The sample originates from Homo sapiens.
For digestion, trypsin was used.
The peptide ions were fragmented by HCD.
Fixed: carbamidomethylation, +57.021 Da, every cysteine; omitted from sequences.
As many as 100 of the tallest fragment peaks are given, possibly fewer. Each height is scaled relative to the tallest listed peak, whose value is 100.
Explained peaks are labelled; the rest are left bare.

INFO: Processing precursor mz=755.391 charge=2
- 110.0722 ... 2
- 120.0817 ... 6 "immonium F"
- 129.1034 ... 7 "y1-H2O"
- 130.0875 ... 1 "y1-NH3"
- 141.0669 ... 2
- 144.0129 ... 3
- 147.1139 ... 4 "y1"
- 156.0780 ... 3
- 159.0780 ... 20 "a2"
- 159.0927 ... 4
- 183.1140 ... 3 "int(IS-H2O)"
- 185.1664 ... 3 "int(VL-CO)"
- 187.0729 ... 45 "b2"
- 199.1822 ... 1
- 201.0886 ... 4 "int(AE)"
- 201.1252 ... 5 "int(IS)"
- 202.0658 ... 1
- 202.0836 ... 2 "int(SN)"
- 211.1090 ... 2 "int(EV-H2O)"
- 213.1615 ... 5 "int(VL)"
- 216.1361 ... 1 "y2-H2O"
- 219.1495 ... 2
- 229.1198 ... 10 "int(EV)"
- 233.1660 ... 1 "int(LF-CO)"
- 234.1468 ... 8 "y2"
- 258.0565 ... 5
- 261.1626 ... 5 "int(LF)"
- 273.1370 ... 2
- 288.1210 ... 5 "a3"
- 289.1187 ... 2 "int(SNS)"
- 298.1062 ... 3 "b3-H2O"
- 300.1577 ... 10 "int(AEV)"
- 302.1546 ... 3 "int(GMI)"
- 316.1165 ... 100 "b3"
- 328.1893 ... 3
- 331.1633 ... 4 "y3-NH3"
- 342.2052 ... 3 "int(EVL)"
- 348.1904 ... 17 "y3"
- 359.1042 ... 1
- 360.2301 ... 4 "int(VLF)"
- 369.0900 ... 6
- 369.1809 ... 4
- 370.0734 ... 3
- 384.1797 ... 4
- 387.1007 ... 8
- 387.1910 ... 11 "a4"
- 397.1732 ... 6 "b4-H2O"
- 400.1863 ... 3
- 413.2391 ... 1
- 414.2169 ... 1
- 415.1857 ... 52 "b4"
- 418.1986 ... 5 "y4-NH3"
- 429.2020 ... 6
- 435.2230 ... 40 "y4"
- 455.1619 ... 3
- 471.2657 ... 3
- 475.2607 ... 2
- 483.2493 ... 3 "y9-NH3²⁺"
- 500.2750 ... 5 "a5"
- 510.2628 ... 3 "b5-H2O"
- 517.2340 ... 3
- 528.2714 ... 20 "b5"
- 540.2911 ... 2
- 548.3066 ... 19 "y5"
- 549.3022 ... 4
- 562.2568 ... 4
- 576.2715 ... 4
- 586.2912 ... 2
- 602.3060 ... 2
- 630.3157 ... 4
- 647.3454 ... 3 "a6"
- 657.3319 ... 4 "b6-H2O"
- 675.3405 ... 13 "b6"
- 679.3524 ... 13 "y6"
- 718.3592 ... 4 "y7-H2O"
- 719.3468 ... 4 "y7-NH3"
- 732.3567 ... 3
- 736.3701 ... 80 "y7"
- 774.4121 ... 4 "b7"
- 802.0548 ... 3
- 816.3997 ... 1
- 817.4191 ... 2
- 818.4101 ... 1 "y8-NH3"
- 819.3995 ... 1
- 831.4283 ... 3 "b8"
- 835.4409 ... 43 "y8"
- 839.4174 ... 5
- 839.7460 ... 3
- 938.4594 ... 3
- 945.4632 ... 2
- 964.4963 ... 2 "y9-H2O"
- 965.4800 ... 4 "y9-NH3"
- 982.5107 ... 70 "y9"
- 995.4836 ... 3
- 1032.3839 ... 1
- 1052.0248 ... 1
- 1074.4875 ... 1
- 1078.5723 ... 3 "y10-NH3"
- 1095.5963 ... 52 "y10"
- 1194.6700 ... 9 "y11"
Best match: DAEVLFVGMISNSK 99%
Mods: none | Molecular formula: C66H108N16O22S | Protein match: Zinc finger protein 280A (ZNF280A, P59817) | Neutral mass: 1508.767 Da | Stretches of unproven order: D1-A2